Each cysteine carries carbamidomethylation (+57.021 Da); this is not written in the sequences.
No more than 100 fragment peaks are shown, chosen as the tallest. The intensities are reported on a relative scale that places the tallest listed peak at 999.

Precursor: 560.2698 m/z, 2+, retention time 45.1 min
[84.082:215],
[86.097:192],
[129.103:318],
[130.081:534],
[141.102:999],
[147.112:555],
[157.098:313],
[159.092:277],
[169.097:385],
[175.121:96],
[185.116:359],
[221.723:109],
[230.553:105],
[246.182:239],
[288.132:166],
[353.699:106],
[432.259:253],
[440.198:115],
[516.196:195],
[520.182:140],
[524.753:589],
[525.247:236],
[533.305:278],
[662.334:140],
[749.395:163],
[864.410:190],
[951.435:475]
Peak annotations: imm K-NH3 (84.082); y1-H2O (129.103); a2 (141.102); y1 (147.112); imm W (159.092); b2 (169.097); y2 (246.182); int(TW) (288.132); y3 (432.259); int(PSDTD) (516.196); y9²⁺ (524.753); y4 (533.305); y6 (749.395); y7 (864.410); y8 (951.435)
Assignment: APSDTDTWVK
Confidence in the match: very strong
Modified residues: none; Error: +0.6 ppm; Share of listed intensity explained: 68%; Bond coverage: 8 of 9; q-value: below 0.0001; Protein: 1,4-beta-N-acetylmuramidase, putative (lytC, A0A0H2ZNC0); Precursor neutral mass: 1118.525 Da; Residues whose order the peaks leave open: T5-D6

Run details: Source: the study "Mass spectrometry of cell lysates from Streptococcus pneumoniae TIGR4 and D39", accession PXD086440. The study covers Streptococcus pneumoniae TIGR4 and Streptococcus pneumoniae D39. The proteins underwent trypsin digestion. The measurements were made on Q Exactive HF.